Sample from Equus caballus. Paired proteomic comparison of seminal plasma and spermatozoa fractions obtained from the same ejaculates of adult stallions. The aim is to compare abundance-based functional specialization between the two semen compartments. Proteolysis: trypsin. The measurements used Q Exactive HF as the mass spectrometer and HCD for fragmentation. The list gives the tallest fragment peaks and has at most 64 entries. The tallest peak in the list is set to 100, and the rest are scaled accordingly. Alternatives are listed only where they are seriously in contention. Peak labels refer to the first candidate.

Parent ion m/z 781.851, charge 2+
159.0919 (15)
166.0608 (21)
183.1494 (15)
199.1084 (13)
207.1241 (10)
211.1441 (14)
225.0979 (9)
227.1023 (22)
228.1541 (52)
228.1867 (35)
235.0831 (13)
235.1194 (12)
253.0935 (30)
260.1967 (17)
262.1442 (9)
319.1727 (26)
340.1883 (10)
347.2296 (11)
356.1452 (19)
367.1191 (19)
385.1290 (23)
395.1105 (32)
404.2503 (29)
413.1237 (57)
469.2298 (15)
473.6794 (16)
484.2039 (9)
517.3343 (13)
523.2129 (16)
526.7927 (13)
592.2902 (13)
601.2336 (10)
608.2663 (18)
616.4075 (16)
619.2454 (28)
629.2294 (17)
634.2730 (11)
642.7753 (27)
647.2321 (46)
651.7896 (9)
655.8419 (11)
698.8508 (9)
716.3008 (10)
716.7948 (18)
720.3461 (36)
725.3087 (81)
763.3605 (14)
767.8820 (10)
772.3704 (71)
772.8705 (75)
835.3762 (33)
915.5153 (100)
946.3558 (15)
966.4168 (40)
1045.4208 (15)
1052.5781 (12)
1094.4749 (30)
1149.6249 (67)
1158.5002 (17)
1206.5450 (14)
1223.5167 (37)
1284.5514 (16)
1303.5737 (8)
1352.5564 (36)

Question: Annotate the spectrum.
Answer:
a2+ 183.1494
b2+ 211.1441
y3+ 319.1727
b3+ 340.1883
internal-PEE 356.1452
b4+ 469.2298
internal-PEEQ 484.2039
y5+ 592.2902
y12-H2O++ 716.3008
y12-NH3++ 716.7948
y6+ 720.3461
y12++ 725.3087
y7+ 835.3762
y8+ 966.4168
y9+ 1094.4749
y10+ 1223.5167
y11+ 1352.5564

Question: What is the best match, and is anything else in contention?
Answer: LPEEQMDQC[Carbamidomethyl]IGSR
Confidence: secure, 99%